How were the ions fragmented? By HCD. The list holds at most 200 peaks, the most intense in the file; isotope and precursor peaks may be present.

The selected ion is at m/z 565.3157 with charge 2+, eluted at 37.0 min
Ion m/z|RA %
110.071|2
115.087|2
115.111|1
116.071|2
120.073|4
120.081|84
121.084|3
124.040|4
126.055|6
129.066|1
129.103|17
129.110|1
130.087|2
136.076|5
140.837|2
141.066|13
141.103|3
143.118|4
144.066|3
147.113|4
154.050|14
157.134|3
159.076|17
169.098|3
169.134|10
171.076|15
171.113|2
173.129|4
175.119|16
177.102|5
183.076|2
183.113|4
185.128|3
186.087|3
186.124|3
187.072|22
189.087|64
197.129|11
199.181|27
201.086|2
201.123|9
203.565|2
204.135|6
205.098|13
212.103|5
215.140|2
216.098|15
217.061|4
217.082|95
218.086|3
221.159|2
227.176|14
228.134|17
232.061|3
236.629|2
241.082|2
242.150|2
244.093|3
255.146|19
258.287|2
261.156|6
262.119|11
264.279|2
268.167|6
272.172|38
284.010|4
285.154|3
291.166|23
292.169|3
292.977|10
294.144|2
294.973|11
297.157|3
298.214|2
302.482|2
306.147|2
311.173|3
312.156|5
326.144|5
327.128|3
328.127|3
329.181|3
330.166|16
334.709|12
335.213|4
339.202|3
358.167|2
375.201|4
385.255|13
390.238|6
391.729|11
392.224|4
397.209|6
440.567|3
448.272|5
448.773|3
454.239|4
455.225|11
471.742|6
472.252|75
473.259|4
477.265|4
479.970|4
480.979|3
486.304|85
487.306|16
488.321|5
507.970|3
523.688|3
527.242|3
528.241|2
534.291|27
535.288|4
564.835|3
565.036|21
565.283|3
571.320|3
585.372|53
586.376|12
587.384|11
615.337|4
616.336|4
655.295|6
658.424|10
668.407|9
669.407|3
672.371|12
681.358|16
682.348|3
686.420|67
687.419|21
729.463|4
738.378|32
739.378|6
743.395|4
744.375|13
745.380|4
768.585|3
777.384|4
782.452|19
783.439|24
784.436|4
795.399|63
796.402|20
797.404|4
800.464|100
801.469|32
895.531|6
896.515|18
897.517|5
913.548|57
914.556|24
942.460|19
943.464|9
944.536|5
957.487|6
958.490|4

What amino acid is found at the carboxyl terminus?
Arginine, symbol R.

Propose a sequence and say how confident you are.
  SELNTVTLPR, 99%

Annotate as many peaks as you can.
y1 (175.119) | y2 (272.172) | y3 (385.255) | y4 (486.304) | y5 (585.372) | y6 (686.420) | y7 (800.464) | y8 (913.548) | b2 (217.082) | b3 (330.166) | y2-NH3 (255.146) | y6-H2O (668.407) | y6-H2O 2+ (334.709) | y7-H2O (782.452) | y7-NH3 (783.439) | y7-H2O 2+ (391.729) | y7-NH3 2+ (392.224) | y8-H2O (895.531) | y8-NH3 (896.515) | y8-H2O 2+ (448.272) | b3-H2O (312.156) | b5-H2O (527.242) | a2 (189.087) | internal TV-CO (173.129) | internal TV-H2O (183.113) | internal TL-H2O (197.129) | internal TV (201.123) | internal TL (215.140) | internal NT (216.098) | internal LN (228.134) | internal LNT-H2O (311.173) | internal LNT (329.181) | b2 isotope (218.086) | y6-H2O 2+ isotope (335.213) | y8-H2O 2+ isotope (448.773) | y4 isotope (487.306) | y5 isotope (586.376) | y6-H2O isotope (669.407) | y6 isotope (687.419) | y7-NH3 isotope (784.436) | y7 isotope (801.469) | y8-NH3 isotope (897.517) | y8 isotope (914.556)

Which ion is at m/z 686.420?
m/z 686.420 is assigned as y6, that is, the last 6 residues (TVTLPR), charge 1+.